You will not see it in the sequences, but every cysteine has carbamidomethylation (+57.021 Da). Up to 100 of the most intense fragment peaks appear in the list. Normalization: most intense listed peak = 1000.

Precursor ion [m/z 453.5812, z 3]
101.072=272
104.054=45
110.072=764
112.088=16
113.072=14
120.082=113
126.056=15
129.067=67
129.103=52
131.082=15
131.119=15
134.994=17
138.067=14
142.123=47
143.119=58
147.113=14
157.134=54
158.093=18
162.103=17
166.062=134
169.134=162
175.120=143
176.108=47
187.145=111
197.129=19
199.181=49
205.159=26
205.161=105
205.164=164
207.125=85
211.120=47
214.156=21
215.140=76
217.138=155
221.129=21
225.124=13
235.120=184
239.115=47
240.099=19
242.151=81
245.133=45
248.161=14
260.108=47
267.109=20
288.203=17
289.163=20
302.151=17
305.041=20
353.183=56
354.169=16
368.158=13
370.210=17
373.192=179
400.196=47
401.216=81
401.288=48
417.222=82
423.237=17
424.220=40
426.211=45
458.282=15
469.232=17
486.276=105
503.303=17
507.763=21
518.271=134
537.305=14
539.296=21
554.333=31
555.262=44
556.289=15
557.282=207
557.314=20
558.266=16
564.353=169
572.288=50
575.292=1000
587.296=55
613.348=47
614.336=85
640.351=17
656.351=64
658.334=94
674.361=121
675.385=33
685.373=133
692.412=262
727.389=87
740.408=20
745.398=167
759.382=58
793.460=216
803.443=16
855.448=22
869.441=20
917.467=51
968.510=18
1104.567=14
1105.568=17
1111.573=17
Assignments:
175.120  y1 +R
289.163  y2 +N
417.222  y3 +Q
518.271  y4 +T
575.292  y5 +G
674.361  y6 +V
745.398  y7 +A
245.133  b2 +LM
373.192  b3 +Q
486.276  b4 +I
614.336  b5 +Q
685.373  b6 +A
158.093  y1-17
400.196  y3-17
557.282  y5-18
558.266  y5-17
656.351  y6-18
727.389  y7-18
855.448  y8-18
217.138  a2
458.282  a4
370.210  int(QIQ)
101.072  immonium Q
104.054  immonium M
112.088  immonium R-17
Candidate sequences:
  LMQIQAVGTQNR [0.99]
Molecular formula: C56H99N19O18S
Calculated mass: 1357.7136 Da
Precursor mass error: +6.0 ppm
Share of listed intensity explained: 41%
Cleavages seen: 10 of 11
Protein: BEN domain-containing protein 7 (BEND7, Q8N7W2)
Protein's organism: Homo sapiens
Precursor neutral mass: 1357.722 Da
Order taken from the database: L1-M2

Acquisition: Species sampled: Homo sapiens. Experimental condition: strain: U2OS; material: cells; method: Q Exactive HF; fraction: F3. The digesting enzyme was trypsin. The experiment used HCD for fragmentation.